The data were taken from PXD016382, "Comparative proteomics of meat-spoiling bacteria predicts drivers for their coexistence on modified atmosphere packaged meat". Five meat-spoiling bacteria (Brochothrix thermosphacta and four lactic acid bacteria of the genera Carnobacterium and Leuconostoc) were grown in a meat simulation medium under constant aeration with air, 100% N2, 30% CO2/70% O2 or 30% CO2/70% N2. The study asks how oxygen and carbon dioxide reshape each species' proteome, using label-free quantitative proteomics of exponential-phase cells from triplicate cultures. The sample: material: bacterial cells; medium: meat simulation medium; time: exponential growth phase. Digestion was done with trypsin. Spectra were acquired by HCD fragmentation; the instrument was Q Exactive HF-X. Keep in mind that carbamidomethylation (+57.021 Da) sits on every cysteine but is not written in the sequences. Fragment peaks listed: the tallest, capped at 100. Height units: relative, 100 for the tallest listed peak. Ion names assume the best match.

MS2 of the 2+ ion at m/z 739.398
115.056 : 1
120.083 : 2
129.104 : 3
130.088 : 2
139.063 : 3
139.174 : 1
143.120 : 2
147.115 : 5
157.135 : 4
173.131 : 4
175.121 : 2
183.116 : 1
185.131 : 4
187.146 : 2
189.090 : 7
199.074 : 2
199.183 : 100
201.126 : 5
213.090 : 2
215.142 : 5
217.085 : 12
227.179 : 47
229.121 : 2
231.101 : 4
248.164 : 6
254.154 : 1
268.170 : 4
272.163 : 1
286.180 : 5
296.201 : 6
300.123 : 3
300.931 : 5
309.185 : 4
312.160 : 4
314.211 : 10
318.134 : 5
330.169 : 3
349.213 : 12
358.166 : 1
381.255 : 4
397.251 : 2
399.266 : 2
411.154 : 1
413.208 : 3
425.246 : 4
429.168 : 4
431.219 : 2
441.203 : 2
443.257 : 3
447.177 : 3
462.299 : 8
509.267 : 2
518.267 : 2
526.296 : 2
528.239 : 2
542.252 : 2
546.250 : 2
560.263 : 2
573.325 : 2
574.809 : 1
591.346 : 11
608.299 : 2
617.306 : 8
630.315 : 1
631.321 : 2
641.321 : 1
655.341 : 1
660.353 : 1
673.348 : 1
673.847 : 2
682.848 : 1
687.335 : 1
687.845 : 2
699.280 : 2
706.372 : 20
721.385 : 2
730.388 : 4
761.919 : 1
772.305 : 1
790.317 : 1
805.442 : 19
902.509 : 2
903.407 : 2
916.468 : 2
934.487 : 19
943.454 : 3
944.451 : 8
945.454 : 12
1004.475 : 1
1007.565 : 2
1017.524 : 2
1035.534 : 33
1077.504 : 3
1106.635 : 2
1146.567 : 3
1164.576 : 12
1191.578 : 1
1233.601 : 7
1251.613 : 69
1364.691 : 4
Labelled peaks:
y1 147.115
y2 248.164
y3 349.213
y4 462.299
y5 591.346
y6 706.372
y7 805.442
y8 934.487
y9 1035.534
y9++ 518.267
y10 1164.576
y11 1251.613
y12 1364.691
y12++ 682.848
b2 227.179
b3 314.211
b4 443.257
b6 673.348
y1-H2O 129.104
y1-NH3 130.088
y8-H2O 916.468
y9-H2O 1017.524
y9-H2O++ 509.267
y10-H2O 1146.567
y11-H2O 1233.601
y11-H2O++ 617.306
y12-H2O++ 673.847
b3-H2O 296.201
b4-H2O 425.246
b5-H2O 526.296
b6-H2O 655.341
a2 199.183
parent-H2O++ 730.388
int(LS-CO) 173.131
int(LS-H2O) 183.116
int(LT-CO) 187.146
int(SE-CO) 189.090
int(SE-H2O) 199.074
int(LS) 201.126
int(ET-H2O) 213.090
int(LT) 215.142
int(SE) 217.085
int(EV) 229.121
int(ET) 231.101
int(SET-H2O) 300.123
int(LSE-H2O) 312.160
int(SET) 318.134
int(LSE) 330.169
int(DEL) 358.166
int(LSET) 431.219
int(SETE) 447.177
Putative peptide: LLSETEVDELTTK
Estimated confidence: 0.99
Modified residues: none
Molecular formula: C63H108N14O26
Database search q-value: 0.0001
Species: Carnobacterium divergens
Precursor neutral mass: 1476.781 Da
Order not fixed by the main ion series: none